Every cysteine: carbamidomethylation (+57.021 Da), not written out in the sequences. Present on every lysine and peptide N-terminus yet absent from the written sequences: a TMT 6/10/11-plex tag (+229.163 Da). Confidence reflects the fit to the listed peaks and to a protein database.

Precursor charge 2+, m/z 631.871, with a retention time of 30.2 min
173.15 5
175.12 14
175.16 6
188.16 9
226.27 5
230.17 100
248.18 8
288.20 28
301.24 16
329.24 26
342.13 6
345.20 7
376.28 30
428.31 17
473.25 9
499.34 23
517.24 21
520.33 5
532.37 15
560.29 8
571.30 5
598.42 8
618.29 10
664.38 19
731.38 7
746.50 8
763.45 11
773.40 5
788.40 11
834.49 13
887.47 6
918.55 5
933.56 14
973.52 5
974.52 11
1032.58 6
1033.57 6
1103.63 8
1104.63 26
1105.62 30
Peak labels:
y(1)	376.28
y(3)	532.37
y(5)	746.50
y(7)	918.55
b(1)	345.20
b(3)	517.24
b(4)	618.29
b(5)	731.38
b(6)	788.40
b(7)	887.47
tag ion	230.17
Possible identities:
#1 DGDTIGVK (99%)
Mods: only the fixed ones | Elemental formula: C49[13C]8H97N11[15N]2O18 | Calculated monoisotopic mass: 1261.7284 Da | Share of listed intensity explained: 38% | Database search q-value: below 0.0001 | Organism: Homo sapiens | Measured neutral mass: 1261.727 Da | Residues the ladder does not order: G2-D3

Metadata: Derived from Homo sapiens. Sample conditions: strain: SaOS-2; material: osteosarcoma cells; tmt mix: MST4 overexpression and empty vector control, three replicates each. Digestion protease: trypsin. Peptides were fragmented with HCD and the spectra were recorded on Orbitrap Fusion.